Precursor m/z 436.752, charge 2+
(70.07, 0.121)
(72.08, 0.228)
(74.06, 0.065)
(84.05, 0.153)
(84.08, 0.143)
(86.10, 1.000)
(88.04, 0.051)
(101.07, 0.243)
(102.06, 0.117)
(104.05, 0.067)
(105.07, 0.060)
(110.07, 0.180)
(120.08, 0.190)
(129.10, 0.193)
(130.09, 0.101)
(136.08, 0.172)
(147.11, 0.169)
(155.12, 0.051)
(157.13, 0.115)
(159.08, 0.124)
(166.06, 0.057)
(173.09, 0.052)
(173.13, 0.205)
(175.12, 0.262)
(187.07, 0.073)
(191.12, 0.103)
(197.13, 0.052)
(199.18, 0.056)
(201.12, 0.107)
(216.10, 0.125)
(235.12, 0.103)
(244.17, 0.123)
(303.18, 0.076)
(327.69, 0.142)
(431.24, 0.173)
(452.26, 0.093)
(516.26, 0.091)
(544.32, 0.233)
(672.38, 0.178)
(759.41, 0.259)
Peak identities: 175.12 = y(1) +R, 303.18 = y(2) +Q, 431.24 = y(3) +Q, 544.32 = y(4) +L, 672.38 = y(5) +Q, 759.41 = y(6) +S, 201.12 = b(2) +LS, 173.13 = a(2), 216.10 = internal-SQ, 84.05 = Q-NH3 immonium, 86.10 = L/I immonium, 101.07 = Q immonium
Putative peptide: LSQLQQR [very high, 99%]
Molecular formula: C36H65N13O12
Calculated mass: 871.4876 Da
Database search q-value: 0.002
Protein match: MICOS complex subunit MIC19 (chch-3, Q21551)
Protein's organism: Caenorhabditis elegans
Measured neutral mass: 871.489 Da

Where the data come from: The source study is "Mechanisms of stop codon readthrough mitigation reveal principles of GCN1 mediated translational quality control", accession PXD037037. Species in the dataset: Caenorhabditis elegans and Homo sapiens. The proteins had been digested by trypsin. MS/MS on Q Exactive HF, fragmentation by HCD.